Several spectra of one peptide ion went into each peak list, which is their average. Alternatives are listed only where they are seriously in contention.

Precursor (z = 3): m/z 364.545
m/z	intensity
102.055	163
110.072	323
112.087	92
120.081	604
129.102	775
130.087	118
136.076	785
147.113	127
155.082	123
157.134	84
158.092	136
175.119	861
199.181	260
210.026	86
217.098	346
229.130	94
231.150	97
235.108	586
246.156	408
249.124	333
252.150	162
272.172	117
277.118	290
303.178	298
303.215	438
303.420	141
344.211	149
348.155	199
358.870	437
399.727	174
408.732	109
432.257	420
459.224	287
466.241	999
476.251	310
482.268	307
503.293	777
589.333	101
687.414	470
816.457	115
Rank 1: KFEALAEKR - 99%
Mods: none
Elemental formula: C49H82N14O14
Monoisotopic mass: 1090.6135 Da
Share of listed intensity explained: 55%
Backbone bonds with an ion: 8 of 8
Assigned peaks: 175.12 -> y1 | 303.22 -> y2 | 432.26 -> y3 | 503.29 -> y4 | 252.15 -> y4++ | 687.41 -> y6 | 344.21 -> y6++ | 816.46 -> y7 | 408.73 -> y7++ | 482.27 -> y8++ | 476.25 -> b4 | 589.33 -> b5 | 158.09 -> y1-NH3 | 399.73 -> y7-H2O++ | 459.22 -> b4-NH3 | 358.87 -> p-NH3+++ | 249.12 -> int FE-CO | 277.12 -> int FE | 348.16 -> int FEA | 102.06 -> immonium E | 112.09 -> immonium R-NH3 | 120.08 -> immonium F

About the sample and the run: The material is from Escherichia coli. Fragmentation was done with HCD.